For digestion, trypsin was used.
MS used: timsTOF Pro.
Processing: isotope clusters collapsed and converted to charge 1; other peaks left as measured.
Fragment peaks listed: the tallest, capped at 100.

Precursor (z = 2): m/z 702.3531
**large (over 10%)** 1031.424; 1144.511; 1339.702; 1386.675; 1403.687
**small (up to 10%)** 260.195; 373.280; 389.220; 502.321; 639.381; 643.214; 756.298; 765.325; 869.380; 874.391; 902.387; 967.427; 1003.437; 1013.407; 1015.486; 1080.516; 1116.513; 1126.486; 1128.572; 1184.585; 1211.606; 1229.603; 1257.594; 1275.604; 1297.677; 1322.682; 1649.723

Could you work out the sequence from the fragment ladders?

Neutral precursor mass: 1402.692 Da, from m/z 702.3531 at charge 2+.

y ladder, starting at 19.018 for water plus a proton, read from the C-terminus:
y2 260.195: +241.177 = a gap consistent with K + L/I
y3 373.280: +113.085 = L/I
y4 502.321: +129.041 = E
y5 639.381: +137.060 = H
y 1015.486: +376.105 = an unread stretch
y 1128.572: +113.086 = L/I
y 1275.604: +147.032 = M(+15.99)
Spacing between the final y ion and MH+: 128.09 = K

In the b series, reading runs from the N-terminus and begins at a proton (1.007):
b 389.220: +388.213 = an unread stretch
b 765.325: +376.105 = an unread stretch
b 902.387: +137.062 = H
b 1031.424: +129.037 = E
b 1144.511: +113.087 = L/I
b 1257.594: +113.083 = L/I
Remainder from the last b ion to MH+ minus water: 128.09 = K

These singly charged ions give only part of the sequence: KM[Oxidation]L<gap 376.105>HELLK. Each L may be isoleucine.

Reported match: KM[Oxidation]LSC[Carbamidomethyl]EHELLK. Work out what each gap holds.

376.105: SC[Carbamidomethyl]E, 376.105 by calculation
Its calculated mass is 1402.695 Da, and the precursor gives 1402.692.

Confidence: 0.99
Labelled peaks:
| m/z | ion |
|---|---|
| 260.20 | y2 |
| 373.28 | y3 |
| 389.22 | b3 |
| 502.32 | y4 |
| 639.38 | y5 |
| 765.33 | b6 |
| 874.39 | a7 |
| 902.39 | b7 |
| 967.43 | b8-CH4SO |
| 1003.44 | a8 |
| 1013.41 | b8-H2O |
| 1015.49 | y8 |
| 1031.42 | b8 |
| 1080.52 | b9-CH4SO |
| 1116.51 | a9 |
| 1128.57 | y9 |
| 1144.51 | b9 |
| 1211.61 | y10-CH4SO |
| 1229.60 | a10 |
| 1257.59 | b10 |
| 1275.60 | y10 |